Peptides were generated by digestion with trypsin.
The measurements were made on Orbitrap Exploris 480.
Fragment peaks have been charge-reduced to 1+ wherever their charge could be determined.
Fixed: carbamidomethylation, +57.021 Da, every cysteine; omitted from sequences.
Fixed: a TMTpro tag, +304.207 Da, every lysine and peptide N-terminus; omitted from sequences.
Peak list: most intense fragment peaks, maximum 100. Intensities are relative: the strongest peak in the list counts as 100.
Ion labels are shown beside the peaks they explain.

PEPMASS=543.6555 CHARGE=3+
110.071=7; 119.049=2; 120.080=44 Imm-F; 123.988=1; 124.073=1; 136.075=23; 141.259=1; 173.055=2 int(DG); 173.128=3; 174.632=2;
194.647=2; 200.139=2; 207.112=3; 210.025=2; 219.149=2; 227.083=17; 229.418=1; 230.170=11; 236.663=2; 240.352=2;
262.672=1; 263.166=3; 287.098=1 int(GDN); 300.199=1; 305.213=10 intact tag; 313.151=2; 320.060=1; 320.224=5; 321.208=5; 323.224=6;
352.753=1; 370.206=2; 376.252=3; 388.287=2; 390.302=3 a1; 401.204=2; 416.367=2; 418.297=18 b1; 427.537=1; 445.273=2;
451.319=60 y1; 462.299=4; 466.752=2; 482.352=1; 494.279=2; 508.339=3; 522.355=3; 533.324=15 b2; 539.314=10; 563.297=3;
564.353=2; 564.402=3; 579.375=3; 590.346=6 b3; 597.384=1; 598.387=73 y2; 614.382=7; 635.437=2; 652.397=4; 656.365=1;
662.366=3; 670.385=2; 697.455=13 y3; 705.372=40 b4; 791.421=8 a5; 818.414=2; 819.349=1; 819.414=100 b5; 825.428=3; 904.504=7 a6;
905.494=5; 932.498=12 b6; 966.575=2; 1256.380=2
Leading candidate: LDGDNLVFK (0.99)
Elemental formula: C62[13C]14H123N13[15N]4O21 | Calculated mass: 1627.9431 Da | Share of listed intensity explained: 68% | Cleavages seen: 8 of 8 | Precursor neutral mass: 1627.945 Da | Specificity: one end was not made by the enzyme